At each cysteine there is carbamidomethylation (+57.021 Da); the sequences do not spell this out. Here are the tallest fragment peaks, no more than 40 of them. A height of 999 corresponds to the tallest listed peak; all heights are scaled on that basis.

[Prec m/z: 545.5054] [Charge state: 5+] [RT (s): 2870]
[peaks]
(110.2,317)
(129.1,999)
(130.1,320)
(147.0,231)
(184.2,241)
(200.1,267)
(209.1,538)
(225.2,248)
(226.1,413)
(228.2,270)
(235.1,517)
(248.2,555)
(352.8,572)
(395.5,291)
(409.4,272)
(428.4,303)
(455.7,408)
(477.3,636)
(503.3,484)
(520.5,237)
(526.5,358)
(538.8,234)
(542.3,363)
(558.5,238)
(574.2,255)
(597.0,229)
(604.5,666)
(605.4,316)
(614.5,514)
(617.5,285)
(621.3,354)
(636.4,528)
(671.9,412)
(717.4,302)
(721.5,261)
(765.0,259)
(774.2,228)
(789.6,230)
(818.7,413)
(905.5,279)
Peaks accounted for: 147.0 = y1 | 248.2 = y2 | 503.3 = y5 | 604.5 = y6 | 717.4 = y7 | 905.5 = y9 | 614.5 = y12++ | 671.9 = y13++ | 721.5 = y14++ | 818.7 = y16++ | 617.5 = y18+++ | 636.4 = y19+++ | 477.3 = b4 | 352.8 = b6++ | 409.4 = b7++ | 765.0 = b22+++ | 129.1 = y1-H2O | 225.2 = b2-H2O | 226.1 = b2-NH3 | 542.3 = parent-H2O^5 | 110.2 = immonium H | 605.4 = y6 13C
Sequence: NKPHLNIGTIGHVDHGKTSLTAAITK
Confidence: 0.99
Modified residues: none; Molecular formula: C119H199N37O36; Theoretical neutral mass: 2722.4878 Da; Mass error: +1.0 ppm; Matched intensity: 63%; Cleavages seen: 15 of 25; Precursor neutral mass: 2722.491 Da; Residues the ladder does not order: N1-H4, L5-N6, T9-I10, G11-H12, H15-K17, T18-S19, A23-I24

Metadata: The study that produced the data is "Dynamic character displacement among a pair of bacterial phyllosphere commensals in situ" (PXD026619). Species in the dataset: Rhizobium sp. Leaf68 and Sphingomonas sp. Leaf257. The proteins underwent trypsin digestion. The instrument was Orbitrap Fusion, and the fragmentation method was HCD. Fragment tolerance: 0.5 m/z.